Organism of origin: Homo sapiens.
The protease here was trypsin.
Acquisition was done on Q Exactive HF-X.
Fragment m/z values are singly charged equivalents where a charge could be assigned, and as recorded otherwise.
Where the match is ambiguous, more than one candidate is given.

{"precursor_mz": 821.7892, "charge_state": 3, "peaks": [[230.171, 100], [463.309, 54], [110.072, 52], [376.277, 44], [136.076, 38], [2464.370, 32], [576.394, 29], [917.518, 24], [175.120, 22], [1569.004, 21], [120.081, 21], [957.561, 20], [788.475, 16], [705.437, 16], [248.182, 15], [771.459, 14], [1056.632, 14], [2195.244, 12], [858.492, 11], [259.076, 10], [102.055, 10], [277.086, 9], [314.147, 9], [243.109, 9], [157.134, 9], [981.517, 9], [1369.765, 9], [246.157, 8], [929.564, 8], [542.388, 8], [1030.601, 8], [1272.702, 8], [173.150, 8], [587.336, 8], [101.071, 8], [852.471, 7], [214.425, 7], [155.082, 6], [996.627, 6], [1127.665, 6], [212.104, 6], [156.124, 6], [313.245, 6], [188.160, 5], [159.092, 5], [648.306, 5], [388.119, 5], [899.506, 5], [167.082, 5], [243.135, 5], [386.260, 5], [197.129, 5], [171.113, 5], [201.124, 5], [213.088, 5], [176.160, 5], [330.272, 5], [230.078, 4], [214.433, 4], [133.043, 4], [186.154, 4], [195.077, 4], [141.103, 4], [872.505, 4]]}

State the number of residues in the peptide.
A total of 20 residues.

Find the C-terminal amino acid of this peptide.
That is lysine (K).

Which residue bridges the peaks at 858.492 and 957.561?
The observed gap, 99.069, agrees with the residue mass of valine (V), 99.068.

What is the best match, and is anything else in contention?
AIK[TMT6plex]NDSVVAGGGAIEM[Oxidation]ELSK[TMT6plex]
ID confidence: 99%

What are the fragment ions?
376.277 [y1], 463.309 [y2], 576.394 [y3], 705.437 [y4], 852.471 [y5], 981.517 [y6], 542.388 [b3], 771.459 [b5], 858.492 [b6], 957.561 [b7], 1056.632 [b8], 1127.665 [b9], 1369.765 [b13], 788.475 [y5-CH4SO], 917.518 [y6-CH4SO], 1030.601 [y7-CH4SO], 1272.702 [y11-CH4SO], 157.134 [a2], 929.564 [a7], 243.109 [int. AGGG], 587.336 [int. K[TMT6plex]ND], 102.055 [Imm-E], 230.171 [intact tag]

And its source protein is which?
T-complex protein 1 subunit eta (CCT7, Q99832), residues 399 to 418.